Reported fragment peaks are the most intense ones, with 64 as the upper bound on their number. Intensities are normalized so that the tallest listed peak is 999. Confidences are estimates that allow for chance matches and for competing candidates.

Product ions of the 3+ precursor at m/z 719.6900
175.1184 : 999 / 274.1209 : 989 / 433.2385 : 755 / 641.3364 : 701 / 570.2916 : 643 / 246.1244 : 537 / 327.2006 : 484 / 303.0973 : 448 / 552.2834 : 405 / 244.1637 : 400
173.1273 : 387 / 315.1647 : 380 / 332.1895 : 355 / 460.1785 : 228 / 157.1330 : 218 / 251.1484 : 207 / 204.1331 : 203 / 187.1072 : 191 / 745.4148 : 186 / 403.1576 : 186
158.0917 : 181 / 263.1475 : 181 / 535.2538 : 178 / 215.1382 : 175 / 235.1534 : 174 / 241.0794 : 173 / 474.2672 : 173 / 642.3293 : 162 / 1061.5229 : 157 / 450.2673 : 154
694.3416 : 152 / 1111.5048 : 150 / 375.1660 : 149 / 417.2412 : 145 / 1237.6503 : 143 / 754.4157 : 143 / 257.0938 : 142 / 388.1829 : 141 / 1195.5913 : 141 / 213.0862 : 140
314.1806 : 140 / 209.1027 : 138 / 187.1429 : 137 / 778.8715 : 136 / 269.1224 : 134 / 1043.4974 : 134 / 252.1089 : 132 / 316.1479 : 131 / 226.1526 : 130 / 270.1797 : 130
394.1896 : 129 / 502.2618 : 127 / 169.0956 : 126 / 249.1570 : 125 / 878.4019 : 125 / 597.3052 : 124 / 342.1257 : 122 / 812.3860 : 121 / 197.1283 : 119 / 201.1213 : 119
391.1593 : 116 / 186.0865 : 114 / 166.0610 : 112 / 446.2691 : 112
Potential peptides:
1. LC(+57.02)LTLHNNEGSYLAHTQGK with an M+1 precursor | high, 90%
Elemental formula: C92H146N28O30S; Calculated monoisotopic mass: 2155.0480 Da; Matched intensity: 38%; Source protein: Splicing factor 3A subunit 2 (SF3A2, Q15428); Protein positions: 58-76
Identified fragments:
175.1184 : 999 = n/a / 274.1209 : 989 = b_2 / 433.2385 : 755 = y_4 / 641.3364 : 701 = y_6 / 570.2916 : 643 = y_5 / 246.1244 : 537 = a_2 / 327.2006 : 484 = n/a / 303.0973 : 448 = n/a / 552.2834 : 405 = y_5-H2O / 244.1637 : 400 = n/a
173.1273 : 387 = n/a / 315.1647 : 380 = y_3-NH3 / 332.1895 : 355 = y_3 / 460.1785 : 228 = n/a / 157.1330 : 218 = n/a / 251.1484 : 207 = n/a / 204.1331 : 203 = y_2 / 187.1072 : 191 = y_2-NH3 / 745.4148 : 186 = n/a / 403.1576 : 186 = n/a
158.0917 : 181 = n/a / 263.1475 : 181 = n/a / 535.2538 : 178 = n/a / 215.1382 : 175 = n/a / 235.1534 : 174 = n/a / 241.0794 : 173 = n/a / 474.2672 : 173 = n/a / 642.3293 : 162 = n/a / 1061.5229 : 157 = y_10 / 450.2673 : 154 = n/a
694.3416 : 152 = n/a / 1111.5048 : 150 = n/a / 375.1660 : 149 = internal C(+57.02)LT / 417.2412 : 145 = n/a / 1237.6503 : 143 = n/a / 754.4157 : 143 = y_7 / 257.0938 : 142 = n/a / 388.1829 : 141 = n/a / 1195.5913 : 141 = n/a / 213.0862 : 140 = n/a
314.1806 : 140 = y_3-H2O / 209.1027 : 138 = n/a / 187.1429 : 137 = n/a / 778.8715 : 136 = n/a / 269.1224 : 134 = n/a / 1043.4974 : 134 = n/a / 252.1089 : 132 = n/a / 316.1479 : 131 = n/a / 226.1526 : 130 = n/a / 270.1797 : 130 = n/a
394.1896 : 129 = n/a / 502.2618 : 127 = n/a / 169.0956 : 126 = n/a / 249.1570 : 125 = n/a / 878.4019 : 125 = n/a / 597.3052 : 124 = n/a / 342.1257 : 122 = n/a / 812.3860 : 121 = n/a / 197.1283 : 119 = n/a / 201.1213 : 119 = n/a
391.1593 : 116 = n/a / 186.0865 : 114 = n/a / 166.0610 : 112 = n/a / 446.2691 : 112 = n/a

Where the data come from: Sample source (organism): Homo sapiens. Experimental condition: material: colon mucosa biopsy (sigmoid); clinical group: healthy control; method: nanoLC C18, Q Exactive Plus, positive DDA, label-free. The enzyme used for digestion was trypsin. Ions fragmented via HCD.